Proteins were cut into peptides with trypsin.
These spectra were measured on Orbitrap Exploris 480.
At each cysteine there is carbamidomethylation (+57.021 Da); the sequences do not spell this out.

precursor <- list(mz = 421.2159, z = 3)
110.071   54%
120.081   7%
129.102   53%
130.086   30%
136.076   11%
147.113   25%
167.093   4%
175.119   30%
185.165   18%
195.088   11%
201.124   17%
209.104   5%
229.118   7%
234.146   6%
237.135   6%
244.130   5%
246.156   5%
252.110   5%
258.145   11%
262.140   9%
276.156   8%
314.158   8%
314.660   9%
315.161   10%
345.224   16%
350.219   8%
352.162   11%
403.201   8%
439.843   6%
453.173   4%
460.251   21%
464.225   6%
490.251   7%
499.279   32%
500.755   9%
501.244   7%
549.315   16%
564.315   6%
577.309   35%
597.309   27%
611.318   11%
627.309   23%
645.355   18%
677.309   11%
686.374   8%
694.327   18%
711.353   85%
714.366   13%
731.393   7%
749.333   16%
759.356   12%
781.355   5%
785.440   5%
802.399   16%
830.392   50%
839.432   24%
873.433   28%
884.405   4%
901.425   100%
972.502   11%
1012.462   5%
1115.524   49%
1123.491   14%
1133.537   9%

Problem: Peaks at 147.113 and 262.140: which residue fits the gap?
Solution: Spacing 115.027 -> aspartate (D), residue mass 115.027.

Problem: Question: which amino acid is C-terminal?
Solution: Lysine, written K.

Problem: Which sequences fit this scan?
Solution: RRADEMAAVDK
Estimated confidence: 99%

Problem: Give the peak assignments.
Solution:
mz,ion
129.10,y1-H2O
130.09,y1-NH3
147.11,y1
244.13,y2-H2O
262.14,y2
314.66,b5++
500.76,b9++
759.36,b6
802.40,a7
830.39,b7
873.43,a8
884.41,b8-NH3
901.43,b8
1115.52,b10
Likely interfering peptide: VIHVDEK (2+), giving y2 276.16, b3 350.22, y4 490.25, b5 564.32, y5 627.31